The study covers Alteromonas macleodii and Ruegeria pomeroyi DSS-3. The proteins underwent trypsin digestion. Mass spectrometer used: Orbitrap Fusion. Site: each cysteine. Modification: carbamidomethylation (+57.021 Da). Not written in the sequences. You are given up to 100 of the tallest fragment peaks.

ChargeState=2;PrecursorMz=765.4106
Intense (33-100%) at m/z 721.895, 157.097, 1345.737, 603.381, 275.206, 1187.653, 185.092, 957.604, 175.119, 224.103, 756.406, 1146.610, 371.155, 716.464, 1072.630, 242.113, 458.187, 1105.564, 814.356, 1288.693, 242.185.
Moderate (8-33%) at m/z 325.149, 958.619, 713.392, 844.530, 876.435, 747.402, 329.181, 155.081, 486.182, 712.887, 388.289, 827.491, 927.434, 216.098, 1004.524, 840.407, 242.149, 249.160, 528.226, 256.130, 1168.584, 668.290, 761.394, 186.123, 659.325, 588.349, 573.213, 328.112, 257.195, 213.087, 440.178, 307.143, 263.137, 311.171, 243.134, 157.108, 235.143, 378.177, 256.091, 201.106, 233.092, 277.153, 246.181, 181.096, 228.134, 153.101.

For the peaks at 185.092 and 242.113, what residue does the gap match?
The step is 57.021; glycine (G) has residue mass 57.021 and matches it.

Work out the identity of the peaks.
275.206 (y2 +KK); 388.289 (y3 +L); 603.381 (y5 +SQ); 716.464 (y6 +I); 844.530 (y7 +Q); 957.604 (y8 +L); 1072.630 (y9 +D); 1187.653 (y10 +D); 1288.693 (y11 +T); 1345.737 (y12 +G); 721.895 (y13^2 +P); 185.092 (b2 +SP); 242.113 (b3 +G); 458.187 (b5 +TD); 573.213 (b6 +D); 814.356 (b8 +LQ); 927.434 (b9 +I); 257.195 (y2-H2O); 827.491 (y7-NH3); 712.887 (y13-H2O^2); 224.103 (b3-H2O); 325.149 (b4-H2O); 440.178 (b5-H2O); 668.290 (b7-H2O); 157.097 (a2); 756.406 (p-H2O^2); 155.081 (internal-PG); 216.098 (internal-SQ); 242.149 (internal-LQ); 242.185 (internal-LK); 256.130 (internal-PGT); 311.171 (internal-QIS-H2O); 329.181 (internal-QIS); 371.155 (internal-PGTD); 486.182 (internal-PGTDD); 713.392 (y13-H2O^2 isotope)

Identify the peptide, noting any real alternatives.
1. SPGTDDLQISQLKK [very high]

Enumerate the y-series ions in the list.
y2, y3, y5, y6, y7, y8, y9, y10, y11, y12 and y13.